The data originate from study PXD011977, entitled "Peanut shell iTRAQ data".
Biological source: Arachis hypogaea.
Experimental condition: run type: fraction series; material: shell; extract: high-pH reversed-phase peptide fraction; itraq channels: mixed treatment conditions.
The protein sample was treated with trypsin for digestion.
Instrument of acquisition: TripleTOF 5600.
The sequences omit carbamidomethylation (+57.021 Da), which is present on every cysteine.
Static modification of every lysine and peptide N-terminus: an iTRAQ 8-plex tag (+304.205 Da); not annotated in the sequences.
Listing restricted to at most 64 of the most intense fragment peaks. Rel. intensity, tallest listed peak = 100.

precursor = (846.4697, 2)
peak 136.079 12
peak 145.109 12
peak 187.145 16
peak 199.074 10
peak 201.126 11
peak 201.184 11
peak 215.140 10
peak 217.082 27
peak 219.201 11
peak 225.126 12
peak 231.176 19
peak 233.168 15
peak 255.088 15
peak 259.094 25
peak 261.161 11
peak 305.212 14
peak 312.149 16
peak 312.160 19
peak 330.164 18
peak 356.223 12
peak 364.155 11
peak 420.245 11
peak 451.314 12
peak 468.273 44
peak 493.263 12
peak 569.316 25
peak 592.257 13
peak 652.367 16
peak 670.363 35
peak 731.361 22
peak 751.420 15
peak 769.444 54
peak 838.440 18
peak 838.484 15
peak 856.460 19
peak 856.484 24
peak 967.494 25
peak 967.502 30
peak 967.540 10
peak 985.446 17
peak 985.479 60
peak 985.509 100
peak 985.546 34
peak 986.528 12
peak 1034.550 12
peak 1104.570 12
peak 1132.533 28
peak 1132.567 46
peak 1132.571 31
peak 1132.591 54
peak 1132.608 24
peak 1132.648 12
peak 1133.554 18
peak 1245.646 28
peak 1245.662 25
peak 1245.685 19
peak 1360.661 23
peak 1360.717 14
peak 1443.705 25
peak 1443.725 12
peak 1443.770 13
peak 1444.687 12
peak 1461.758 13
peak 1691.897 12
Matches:
  YTTVSEFLDTLV (99%)
Mods: only the fixed ones; Matched intensity: 38%; Cleavages seen: 10 of 11; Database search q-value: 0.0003; Neutral mass: 1690.925 Da; Order taken from the database: L11-V12
Peak assignments:
b1+: 468.273
b2+: 569.316
b3+: 670.363
b4+: 769.444
b5+: 856.460
b6+: 985.509
b7+: 1132.591
b8+: 1245.662
b9+: 1360.717
b10+: 1461.758
b3-H2O+: 652.367
b4-H2O+: 751.420
b6-H2O+: 967.502
b10-H2O+: 1443.725
precursor+: 1691.897
LDT internal: 330.164
Imm-Y: 136.079
cleaved tag: 305.212